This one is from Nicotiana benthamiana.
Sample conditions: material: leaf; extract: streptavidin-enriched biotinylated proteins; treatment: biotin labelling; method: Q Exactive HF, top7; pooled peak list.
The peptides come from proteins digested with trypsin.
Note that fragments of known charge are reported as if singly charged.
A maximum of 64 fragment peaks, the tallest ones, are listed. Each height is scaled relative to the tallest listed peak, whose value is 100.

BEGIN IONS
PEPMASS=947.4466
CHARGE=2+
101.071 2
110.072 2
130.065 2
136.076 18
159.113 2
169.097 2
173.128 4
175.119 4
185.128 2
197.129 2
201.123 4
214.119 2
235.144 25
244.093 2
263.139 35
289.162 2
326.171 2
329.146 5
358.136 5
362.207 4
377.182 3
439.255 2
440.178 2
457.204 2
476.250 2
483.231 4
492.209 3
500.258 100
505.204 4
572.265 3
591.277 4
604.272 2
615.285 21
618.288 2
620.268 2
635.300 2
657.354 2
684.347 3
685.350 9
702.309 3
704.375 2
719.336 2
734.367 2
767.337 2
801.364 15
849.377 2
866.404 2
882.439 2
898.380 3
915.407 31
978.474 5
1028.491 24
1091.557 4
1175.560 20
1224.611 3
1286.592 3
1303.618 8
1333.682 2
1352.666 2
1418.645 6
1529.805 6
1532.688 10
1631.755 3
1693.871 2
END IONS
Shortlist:
- VYVNDQFLNWDPNNR - 99%
Chemical formula: C85H120N24O26
Error: -1.0 ppm
Matched intensity: 82%
Bond coverage: 12 of 14
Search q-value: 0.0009
Order taken from the database: V1-Y2, P12-N13
Peaks accounted for: y1 (175.119); y2 (289.162); y4 (500.258); y5 (615.285); y6 (801.364); y7 (915.407); y8 (1028.491); y9 (1175.560); y10 (1303.618); y11 (1418.645); y12 (1532.688); y13 (1631.755); b2 (263.139); b3 (362.207); b4 (476.250); b5 (591.277); b6 (719.336); b7 (866.404); y4-NH3 (483.231); y7-NH3 (898.380); y10-NH3 (1286.592); b6-NH3 (702.309); b7-NH3 (849.377); a2 (235.144); int VN (214.119); int DQ (244.093); int VND (329.146); int NDQ (358.136); int YVN (377.182); int VNDQ (457.204); int YVND (492.209); int NDQF (505.204); Imm-Q (101.071); Imm-Y (136.076)